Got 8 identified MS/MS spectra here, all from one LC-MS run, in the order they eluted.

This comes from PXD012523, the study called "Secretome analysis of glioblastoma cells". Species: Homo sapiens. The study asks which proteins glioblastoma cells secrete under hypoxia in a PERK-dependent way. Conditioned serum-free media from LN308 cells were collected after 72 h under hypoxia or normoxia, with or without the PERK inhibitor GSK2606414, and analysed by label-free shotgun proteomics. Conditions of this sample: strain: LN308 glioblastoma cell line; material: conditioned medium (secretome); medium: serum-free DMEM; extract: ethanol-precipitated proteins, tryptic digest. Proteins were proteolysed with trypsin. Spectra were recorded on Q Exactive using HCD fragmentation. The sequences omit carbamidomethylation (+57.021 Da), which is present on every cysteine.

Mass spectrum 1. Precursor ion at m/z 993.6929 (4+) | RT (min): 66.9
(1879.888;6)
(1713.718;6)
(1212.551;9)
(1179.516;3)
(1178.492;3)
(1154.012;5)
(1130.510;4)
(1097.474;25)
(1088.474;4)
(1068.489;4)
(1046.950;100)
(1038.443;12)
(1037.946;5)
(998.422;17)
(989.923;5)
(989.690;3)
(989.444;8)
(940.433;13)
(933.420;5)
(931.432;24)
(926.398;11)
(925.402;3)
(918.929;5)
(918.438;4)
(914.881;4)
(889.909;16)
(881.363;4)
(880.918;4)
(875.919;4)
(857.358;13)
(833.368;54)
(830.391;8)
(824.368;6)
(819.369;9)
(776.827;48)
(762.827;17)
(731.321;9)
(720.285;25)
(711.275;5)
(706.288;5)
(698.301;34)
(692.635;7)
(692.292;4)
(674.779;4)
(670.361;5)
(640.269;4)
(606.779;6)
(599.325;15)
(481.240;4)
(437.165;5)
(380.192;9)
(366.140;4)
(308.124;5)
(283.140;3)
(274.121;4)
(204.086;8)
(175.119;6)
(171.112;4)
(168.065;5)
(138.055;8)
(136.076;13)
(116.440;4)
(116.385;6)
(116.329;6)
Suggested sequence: SGYEFADDRHTCILITPPANPCEDGSHTCAPAGQAR
Certainty: 99%
Also possible: none
Interpreted peaks:
mz,ion
175.119,y1 +R
599.325,y6
670.361,y7 +A
830.391,y8 +C
931.432,y9 +T
1068.489,y10 +H
1212.551,y12 +GS
606.779,y12 2+
1713.718,y16
857.358,y16 2+
998.422,y19 2+ +PAN
1046.950,y20 2+ +P
698.301,y20 3+
1097.474,y21 2+ +T
1154.012,y22 2+ +I
308.124,b3 +SGY
437.165,b4 +E
1178.492,b10
640.269,b11 2+ +T
720.285,b12 2+ +C
776.827,b13 2+ +I
833.368,b14 2+ +L
889.909,b15 2+ +I
940.433,b16 2+ +T
1037.946,y20-H2O 2+
1038.443,y20-NH3 2+
1088.474,y21-H2O 2+
711.275,b12-H2O 2+
824.368,b14-H2O 2+
274.121,int CI
283.140,int PAN
380.192,int PPAN
136.076,immonium Y

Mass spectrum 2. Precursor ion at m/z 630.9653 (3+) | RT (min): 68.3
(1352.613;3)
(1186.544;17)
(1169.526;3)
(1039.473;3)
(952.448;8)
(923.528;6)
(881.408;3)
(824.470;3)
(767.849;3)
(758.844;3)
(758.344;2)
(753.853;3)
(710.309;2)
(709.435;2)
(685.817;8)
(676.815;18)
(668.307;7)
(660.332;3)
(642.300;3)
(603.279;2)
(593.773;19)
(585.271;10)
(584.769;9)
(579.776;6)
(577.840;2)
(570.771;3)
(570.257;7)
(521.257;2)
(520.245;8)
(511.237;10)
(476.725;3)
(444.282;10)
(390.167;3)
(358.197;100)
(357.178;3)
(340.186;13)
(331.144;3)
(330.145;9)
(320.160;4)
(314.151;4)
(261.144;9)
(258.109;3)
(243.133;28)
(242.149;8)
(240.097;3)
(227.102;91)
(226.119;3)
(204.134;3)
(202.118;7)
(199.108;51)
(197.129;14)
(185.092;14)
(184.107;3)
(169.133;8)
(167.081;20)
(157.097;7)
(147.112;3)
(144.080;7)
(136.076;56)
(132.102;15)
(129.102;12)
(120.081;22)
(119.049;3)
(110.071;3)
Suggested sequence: NKGNHCGIASFPSYPEI
Certainty: 99%
Also possible: none
Interpreted peaks:
mz,ion
132.102,y1 +I
261.144,y2 +E
358.197,y3 +P
521.257,y4 +Y
881.408,b8
952.448,b9 +A
476.725,b9 2+
1039.473,b10 +S
520.245,b10 2+
1186.544,b11 +F
593.773,b11 2+
642.300,b12 2+ +P
685.817,b13 2+ +S
243.133,y2-H2O
340.186,y3-H2O
226.119,b2-NH3
511.237,b10-H2O 2+
1169.526,b11-NH3
584.769,b11-H2O 2+
1352.613,b13-H2O
676.815,b13-H2O 2+
758.344,b14-H2O 2+
758.844,b14-NH3 2+
157.097,int PS-CO
167.081,int PS-H2O
185.092,int PS
199.108,int PE-CO
227.102,int PE
242.149,int GIA
331.144,int CGI
390.167,int YPE
110.071,immonium H
120.081,immonium F
136.076,immonium Y
585.271,b11-H2O 2+ isotope

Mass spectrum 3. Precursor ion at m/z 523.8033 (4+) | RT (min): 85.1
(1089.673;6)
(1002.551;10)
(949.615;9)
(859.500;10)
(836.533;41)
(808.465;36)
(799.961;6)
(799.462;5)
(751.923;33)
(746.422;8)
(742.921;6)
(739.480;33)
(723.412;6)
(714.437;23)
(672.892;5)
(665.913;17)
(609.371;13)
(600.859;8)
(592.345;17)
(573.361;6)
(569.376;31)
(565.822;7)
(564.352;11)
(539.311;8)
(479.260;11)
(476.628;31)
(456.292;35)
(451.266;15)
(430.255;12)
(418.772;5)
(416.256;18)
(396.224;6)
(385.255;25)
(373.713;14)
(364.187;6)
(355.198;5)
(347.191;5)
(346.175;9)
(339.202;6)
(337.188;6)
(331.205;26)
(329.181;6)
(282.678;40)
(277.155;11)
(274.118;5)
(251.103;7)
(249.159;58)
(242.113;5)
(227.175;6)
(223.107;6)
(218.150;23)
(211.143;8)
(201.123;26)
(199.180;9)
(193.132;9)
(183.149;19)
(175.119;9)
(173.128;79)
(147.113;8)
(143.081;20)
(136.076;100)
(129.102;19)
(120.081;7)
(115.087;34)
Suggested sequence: LYSILGTTLKDEGKLLEAK
Certainty: 99%
Also possible: none
Interpreted peaks:
mz,ion
147.113,y1 +K
218.150,y2 +A
347.191,y3 +E
573.361,y5 +LL
1002.551,y9
565.822,y10 2+ +K
672.892,y12 2+ +TL
723.412,y13 2+ +T
751.923,y14 2+ +G
808.465,y15 2+ +L
539.311,y15 3+
277.155,b2 +LY
364.187,b3 +S
129.102,y1-H2O
201.123,y2-NH3
329.181,y3-H2O
742.921,y14-H2O 2+
799.462,y15-H2O 2+
799.961,y15-NH3 2+
346.175,b3-H2O
249.159,a2
136.076,immonium Y

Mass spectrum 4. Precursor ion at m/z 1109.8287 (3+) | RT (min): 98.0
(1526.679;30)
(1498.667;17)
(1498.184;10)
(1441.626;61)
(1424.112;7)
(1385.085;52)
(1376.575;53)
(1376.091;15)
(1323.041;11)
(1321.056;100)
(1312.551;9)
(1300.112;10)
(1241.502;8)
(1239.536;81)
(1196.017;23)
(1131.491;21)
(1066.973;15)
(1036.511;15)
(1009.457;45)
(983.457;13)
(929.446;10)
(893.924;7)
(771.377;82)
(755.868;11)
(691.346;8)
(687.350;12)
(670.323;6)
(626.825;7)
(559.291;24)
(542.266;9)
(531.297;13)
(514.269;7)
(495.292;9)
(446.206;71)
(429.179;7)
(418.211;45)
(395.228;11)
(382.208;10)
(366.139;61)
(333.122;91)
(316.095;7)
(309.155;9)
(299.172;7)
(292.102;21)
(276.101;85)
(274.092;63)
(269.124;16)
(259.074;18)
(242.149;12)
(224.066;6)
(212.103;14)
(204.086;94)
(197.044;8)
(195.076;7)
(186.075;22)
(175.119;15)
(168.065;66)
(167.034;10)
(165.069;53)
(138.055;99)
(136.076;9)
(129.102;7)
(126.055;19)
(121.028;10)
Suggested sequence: M(ox)QGLLQYSEEDCAFEEEIRPDGYNVYR
Certainty: 99%
Also possible: none
Interpreted peaks:
mz,ion
175.119,y1 +R
771.377,y6
983.457,y8 +PD
626.825,y10 2+ +IR
691.346,y11 2+ +E
755.868,y12 2+ +E
893.924,y14 2+ +FE
929.446,y15 2+ +A
1009.457,y16 2+ +C
1066.973,y17 2+ +D
1131.491,y18 2+ +E
1196.017,y19 2+ +E
1239.536,y20 2+ +S
1321.056,y21 2+ +Y
1385.085,y22 2+ +Q
1441.626,y23 2+ +L
1498.184,y24 2+ +L
1526.679,y25 2+ +G
276.101,b2 +M(ox)Q
333.122,b3 +G
446.206,b4 +L
559.291,b5 +L
687.350,b6 +Q
1312.551,y21-NH3 2+
1376.091,y22-H2O 2+
1376.575,y22-NH3 2+
212.103,b2-CH4SO
259.074,b2-NH3
269.124,b3-CH4SO
316.095,b3-NH3
382.208,b4-CH4SO
429.179,b4-NH3
495.292,b5-CH4SO
542.266,b5-NH3
670.323,b6-NH3
418.211,a4
531.297,a5
242.149,int LQ
299.172,int QGL
136.076,immonium Y

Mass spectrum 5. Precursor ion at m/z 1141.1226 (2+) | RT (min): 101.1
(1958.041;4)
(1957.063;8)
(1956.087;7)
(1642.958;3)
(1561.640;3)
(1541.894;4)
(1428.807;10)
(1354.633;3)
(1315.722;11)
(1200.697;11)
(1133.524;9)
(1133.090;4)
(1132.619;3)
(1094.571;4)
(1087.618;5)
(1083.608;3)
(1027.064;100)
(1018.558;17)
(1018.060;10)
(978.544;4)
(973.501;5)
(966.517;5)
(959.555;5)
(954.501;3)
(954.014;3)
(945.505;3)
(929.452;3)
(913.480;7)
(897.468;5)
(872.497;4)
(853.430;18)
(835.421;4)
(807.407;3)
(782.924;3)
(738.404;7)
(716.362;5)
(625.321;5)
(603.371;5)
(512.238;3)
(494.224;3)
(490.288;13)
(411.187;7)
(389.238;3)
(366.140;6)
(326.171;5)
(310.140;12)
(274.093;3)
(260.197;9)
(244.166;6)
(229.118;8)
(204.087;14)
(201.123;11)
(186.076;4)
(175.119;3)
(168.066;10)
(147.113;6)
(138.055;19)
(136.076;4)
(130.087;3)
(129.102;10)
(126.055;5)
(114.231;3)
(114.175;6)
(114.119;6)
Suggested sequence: DLPPDTTLLDLQNNKITEIK
Certainty: 99%
Also possible: none
Interpreted peaks:
mz,ion
147.113,y1 +K
260.197,y2 +I
389.238,y3 +E
490.288,y4 +T
603.371,y5 +I
959.555,y8 +NNK
1087.618,y9 +Q
1200.697,y10 +L
1315.722,y11 +D
1428.807,y12 +L
1541.894,y13 +L
872.497,y15 2+ +TT
1956.087,y17 +PD
978.544,y17 2+
1027.064,y18 2+ +P
1083.608,y19 2+ +L
229.118,b2 +DL
326.171,b3 +P
853.430,b8
966.517,b9 +L
129.102,y1-H2O
130.087,y1-NH3
1018.060,y18-H2O 2+
1018.558,y18-NH3 2+
835.421,b8-H2O
201.123,a2
310.140,int PPD
411.187,int PPDT
512.238,int PPDTT
625.321,int PPDTTL

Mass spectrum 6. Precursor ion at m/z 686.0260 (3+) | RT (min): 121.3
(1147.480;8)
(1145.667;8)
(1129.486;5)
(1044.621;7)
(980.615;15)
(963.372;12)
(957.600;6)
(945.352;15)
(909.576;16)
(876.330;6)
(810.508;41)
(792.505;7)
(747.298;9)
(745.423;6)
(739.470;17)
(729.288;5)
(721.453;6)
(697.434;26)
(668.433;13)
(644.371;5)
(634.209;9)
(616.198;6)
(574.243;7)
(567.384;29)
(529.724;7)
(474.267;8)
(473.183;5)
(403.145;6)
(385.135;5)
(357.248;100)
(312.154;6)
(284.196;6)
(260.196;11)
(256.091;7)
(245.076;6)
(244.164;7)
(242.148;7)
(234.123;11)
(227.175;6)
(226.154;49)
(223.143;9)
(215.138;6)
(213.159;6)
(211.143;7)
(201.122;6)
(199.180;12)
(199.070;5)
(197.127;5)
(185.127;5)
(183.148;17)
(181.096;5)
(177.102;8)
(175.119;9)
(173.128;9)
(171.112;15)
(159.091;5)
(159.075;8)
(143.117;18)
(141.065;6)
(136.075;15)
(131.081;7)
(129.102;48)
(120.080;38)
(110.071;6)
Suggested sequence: GTDECAIESIAVAATPIPKL
Certainty: 99%
Also possible: none
Interpreted peaks:
mz,ion
260.196,y2 +KL
357.248,y3 +P
567.384,y5 +PI
284.196,y5 2+
668.433,y6 +T
739.470,y7 +A
810.508,y8 +A
909.576,y9 +V
980.615,y10 +A
159.075,b2 +GT
403.145,b4 +DE
634.209,b6 +CA
747.298,b7 +I
876.330,b8 +E
963.372,b9 +S
1147.480,b11 +IA
721.453,y7-H2O
792.505,y8-H2O
141.065,b2-H2O
256.091,b3-H2O
385.135,b4-H2O
616.198,b6-H2O
729.288,b7-H2O
945.352,b9-H2O
1129.486,b11-H2O
131.081,a2
143.117,int AV-CO
171.112,int AV
173.128,int SI-CO
183.148,int PI-CO
185.127,int AI
201.122,int SI
211.143,int PI
226.154,int PK
242.148,int AVA
245.076,int DE

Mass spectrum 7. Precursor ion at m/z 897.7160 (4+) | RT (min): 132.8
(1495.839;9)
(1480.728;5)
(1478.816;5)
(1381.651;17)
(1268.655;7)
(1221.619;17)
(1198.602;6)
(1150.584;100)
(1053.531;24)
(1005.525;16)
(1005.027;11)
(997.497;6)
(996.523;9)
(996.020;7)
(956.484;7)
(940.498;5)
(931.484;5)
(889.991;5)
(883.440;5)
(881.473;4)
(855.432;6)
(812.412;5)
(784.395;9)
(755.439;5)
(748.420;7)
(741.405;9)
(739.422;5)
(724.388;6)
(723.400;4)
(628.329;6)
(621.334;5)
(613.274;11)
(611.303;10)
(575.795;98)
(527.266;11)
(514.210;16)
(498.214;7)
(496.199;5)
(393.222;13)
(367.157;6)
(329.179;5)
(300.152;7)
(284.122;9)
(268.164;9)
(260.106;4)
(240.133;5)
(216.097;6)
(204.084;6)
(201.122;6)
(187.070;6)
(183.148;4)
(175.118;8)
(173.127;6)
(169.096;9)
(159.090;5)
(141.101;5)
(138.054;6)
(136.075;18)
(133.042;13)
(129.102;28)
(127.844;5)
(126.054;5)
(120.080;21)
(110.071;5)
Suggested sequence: QSLGELIGTLNAAKVPADTEVVCAPPTAYIDFAR
Certainty: 99%
Also possible: none
Interpreted peaks:
mz,ion
175.118,y1 +R
393.222,y3 +FA
621.334,y5 +ID
784.395,y6 +Y
855.432,y7 +A
956.484,y8 +T
1053.531,y9 +P
527.266,y9 2+
1150.584,y10 +P
575.795,y10 2+
1221.619,y11 +A
1381.651,y12 +C
1480.728,y13 +V
216.097,b2 +QS
329.179,b3 +L
628.329,b6 +GEL
741.405,b7 +I
1495.839,b15
748.420,b15 2+
940.498,b19 2+
1005.027,b20 2+ +E
498.214,b5-NH3
611.303,b6-NH3
723.400,b7-H2O
724.388,b7-NH3
881.473,b9-H2O
1478.816,b15-NH3
739.422,b15-H2O 2+
996.020,b20-H2O 2+
141.101,int PA-CO
169.096,int PA
173.127,int SL-CO
187.070,int GE
201.122,int SL
260.106,int VC
268.164,int VPA
284.122,int PAD
300.152,int LGE
514.210,int PADTE
120.080,immonium F
133.042,immonium C(cam)
136.075,immonium Y
996.523,b20-H2O 2+ isotope
1005.525,b20 2+ isotope

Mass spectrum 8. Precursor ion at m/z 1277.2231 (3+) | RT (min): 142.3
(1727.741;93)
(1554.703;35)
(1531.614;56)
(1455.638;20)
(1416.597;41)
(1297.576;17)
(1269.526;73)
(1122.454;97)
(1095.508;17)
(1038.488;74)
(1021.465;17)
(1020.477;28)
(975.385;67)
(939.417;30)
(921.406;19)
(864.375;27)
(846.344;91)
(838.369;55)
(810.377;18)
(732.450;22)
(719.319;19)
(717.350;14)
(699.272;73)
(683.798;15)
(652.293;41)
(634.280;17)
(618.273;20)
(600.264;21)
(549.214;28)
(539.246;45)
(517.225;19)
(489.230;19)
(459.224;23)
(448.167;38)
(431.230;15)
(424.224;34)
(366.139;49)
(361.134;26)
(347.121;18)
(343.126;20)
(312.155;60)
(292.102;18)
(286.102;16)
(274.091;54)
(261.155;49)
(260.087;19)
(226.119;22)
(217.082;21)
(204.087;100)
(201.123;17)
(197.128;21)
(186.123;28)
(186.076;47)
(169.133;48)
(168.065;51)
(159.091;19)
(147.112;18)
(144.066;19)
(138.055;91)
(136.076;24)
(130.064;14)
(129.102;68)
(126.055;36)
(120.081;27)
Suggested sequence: DSTGKYWTVGSDSAVTSSGDTPVDFFFEFCDYNK
Certainty: 99%
Also possible: none
Interpreted peaks:
mz,ion
147.112,y1 +K
261.155,y2 +N
424.224,y3 +Y
539.246,y4 +D
699.272,y5 +C
846.344,y6 +F
975.385,y7 +E
1122.454,y8 +F
1269.526,y9 +F
1416.597,y10 +F
1531.614,y11 +D
1727.741,y13 +PV
864.375,y13 2+
361.134,b4
489.230,b5 +K
652.293,b6 +Y
838.369,b7 +W
939.417,b8 +T
1038.488,b9 +V
1095.508,b10 +G
1297.576,b12 +SD
1455.638,b14 +SA
1554.703,b15 +V
129.102,y1-H2O
286.102,b3-H2O
343.126,b4-H2O
634.280,b6-H2O
921.406,b8-H2O
1020.477,b9-H2O
1021.465,b9-NH3
683.798,b13-H2O 2+
719.319,b14-H2O 2+
810.377,a7
169.133,int PV-CO
186.123,int GK
197.128,int PV
201.123,int TV
217.082,int DT
260.087,int GSD
312.155,int PVD
347.121,int GSDS
459.224,int PVDF
120.081,immonium F
136.076,immonium Y
159.091,immonium W